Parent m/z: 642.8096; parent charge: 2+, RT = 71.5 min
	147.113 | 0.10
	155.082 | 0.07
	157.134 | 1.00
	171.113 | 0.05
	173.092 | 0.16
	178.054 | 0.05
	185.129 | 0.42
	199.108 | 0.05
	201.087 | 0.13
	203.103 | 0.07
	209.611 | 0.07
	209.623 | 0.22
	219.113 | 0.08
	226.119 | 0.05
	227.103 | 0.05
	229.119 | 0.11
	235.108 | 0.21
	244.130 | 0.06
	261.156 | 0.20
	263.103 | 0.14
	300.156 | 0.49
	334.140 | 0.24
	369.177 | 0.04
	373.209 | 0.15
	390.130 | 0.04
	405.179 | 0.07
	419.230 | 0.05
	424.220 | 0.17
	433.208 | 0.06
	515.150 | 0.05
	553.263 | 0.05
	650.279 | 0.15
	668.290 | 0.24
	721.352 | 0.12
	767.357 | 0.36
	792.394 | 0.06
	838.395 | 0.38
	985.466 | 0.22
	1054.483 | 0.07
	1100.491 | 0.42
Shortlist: {"ALDFAVS[+27.9949]EYNK": "strong, 90%"}
Modified residues: formylation on S7 | Precursor mass error: +1.0 ppm | Bond coverage: 9 of 10 | Source protein: Cystatin-C (Cst3, P21460) | Protein positions: 46-56
Interpreted peaks: 147.113 [y1], 157.134 [a2], 171.113 [int(AV)], 185.129 [b2], 219.113 [int(FA)], 229.119 [int(LD)], 235.108 [int(DF-CO)], 244.130 [y2-NH3], 261.156 [y2], 263.103 [int(DF)], 300.156 [b3], 334.140 [int(DFA)], 424.220 [y3], 433.208 [int(DFAV)], 553.263 [y4], 650.279 [y5-H2O], 668.290 [y5], 767.357 [y6], 838.395 [y7], 985.466 [y8], 1100.491 [y9]

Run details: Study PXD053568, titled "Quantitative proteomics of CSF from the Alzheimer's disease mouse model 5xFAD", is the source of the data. Organism(s): Mus musculus. Sample details: material: cerebrospinal fluid. For digestion, trypsin was used. Instrument: Q Exactive HF; fragmentation: HCD.